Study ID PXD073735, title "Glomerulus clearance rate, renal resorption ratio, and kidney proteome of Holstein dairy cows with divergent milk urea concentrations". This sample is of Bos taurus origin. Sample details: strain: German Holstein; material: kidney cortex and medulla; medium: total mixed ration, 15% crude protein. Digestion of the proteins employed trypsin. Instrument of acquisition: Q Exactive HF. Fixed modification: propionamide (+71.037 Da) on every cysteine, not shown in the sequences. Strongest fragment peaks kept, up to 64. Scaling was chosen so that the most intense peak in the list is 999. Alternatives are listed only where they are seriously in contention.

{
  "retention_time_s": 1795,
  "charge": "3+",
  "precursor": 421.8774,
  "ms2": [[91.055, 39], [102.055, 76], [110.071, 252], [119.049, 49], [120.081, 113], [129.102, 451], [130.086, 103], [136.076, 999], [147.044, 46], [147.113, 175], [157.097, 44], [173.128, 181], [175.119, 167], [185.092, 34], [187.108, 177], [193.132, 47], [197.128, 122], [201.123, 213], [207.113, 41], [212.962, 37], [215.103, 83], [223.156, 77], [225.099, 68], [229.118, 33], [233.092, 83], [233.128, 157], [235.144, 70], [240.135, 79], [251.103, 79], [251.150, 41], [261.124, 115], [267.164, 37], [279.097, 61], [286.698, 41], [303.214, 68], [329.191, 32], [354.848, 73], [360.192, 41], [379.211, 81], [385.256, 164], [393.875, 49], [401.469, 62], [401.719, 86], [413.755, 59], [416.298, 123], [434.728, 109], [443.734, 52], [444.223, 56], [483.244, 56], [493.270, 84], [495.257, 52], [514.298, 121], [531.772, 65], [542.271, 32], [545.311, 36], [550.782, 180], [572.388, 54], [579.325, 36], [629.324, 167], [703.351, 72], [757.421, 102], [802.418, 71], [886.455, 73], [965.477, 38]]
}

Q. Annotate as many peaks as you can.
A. y1 +R 175.12 | y3 +PI 385.26 | y3^2+ 193.13 | y4 +E 514.30 | y5 +D 629.32 | y6 +K 757.42 | y6^2+ 379.21 | y7 +E 886.46 | y7^2+ 443.73 | y8^2+ +V 493.27 | y9^2+ +D 550.78 | b2 +YD 279.10 | y7-18^2+ 434.73 | y9-17^2+ 542.27 | a2 251.10 | immonium E 102.06 | immonium Y 136.08

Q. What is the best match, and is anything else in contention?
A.
1. YDVEKDEPIR, probability 0.99
Further peaks fit a co-eluting peptide: ISPYVAHSFNK, charge 3, m/z 421.55; its peaks: y1 147.11 | b2 201.12 | y4 495.26 | y6 703.35 | y7 802.42 | y8 965.48